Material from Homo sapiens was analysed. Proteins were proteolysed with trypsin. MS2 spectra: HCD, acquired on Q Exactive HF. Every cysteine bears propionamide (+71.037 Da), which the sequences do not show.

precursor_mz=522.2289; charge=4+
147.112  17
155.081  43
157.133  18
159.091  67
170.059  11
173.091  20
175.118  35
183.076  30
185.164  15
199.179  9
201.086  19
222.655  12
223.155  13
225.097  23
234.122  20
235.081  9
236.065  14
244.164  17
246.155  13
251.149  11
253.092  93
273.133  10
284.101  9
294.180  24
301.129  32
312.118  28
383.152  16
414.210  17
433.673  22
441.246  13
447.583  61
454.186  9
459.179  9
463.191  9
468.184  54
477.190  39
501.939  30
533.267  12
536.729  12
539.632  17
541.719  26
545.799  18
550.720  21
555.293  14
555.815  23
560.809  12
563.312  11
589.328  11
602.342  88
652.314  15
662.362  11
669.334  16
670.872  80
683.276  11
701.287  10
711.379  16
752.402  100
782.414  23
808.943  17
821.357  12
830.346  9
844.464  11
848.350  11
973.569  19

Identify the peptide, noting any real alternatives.
DHPESYHSFMWNNFFK, probability 0.99

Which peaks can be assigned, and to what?
y1 147.112, y2 294.180, y3 441.246, y4 555.293, y5 669.334, b2 253.092, b7(2+) 433.673, b8(2+) 477.190, b9(2+) 550.720, y5-17 652.314, b2-18 235.081, b8-18(2+) 468.184, b9-18(2+) 541.719, a2 225.097, internal-PESYHS 701.287, imm(W) 159.091

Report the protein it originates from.
Glucosamine-6-phosphate deaminase 1 (GNPDA1, P46926), residues 80 to 95.

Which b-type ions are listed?
b2, b7, b8 and b9.

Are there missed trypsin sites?
No missed sites.

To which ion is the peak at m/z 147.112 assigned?
Ion: y1. m/z: 147.112. Corresponds to the last residue (K), charge 1+.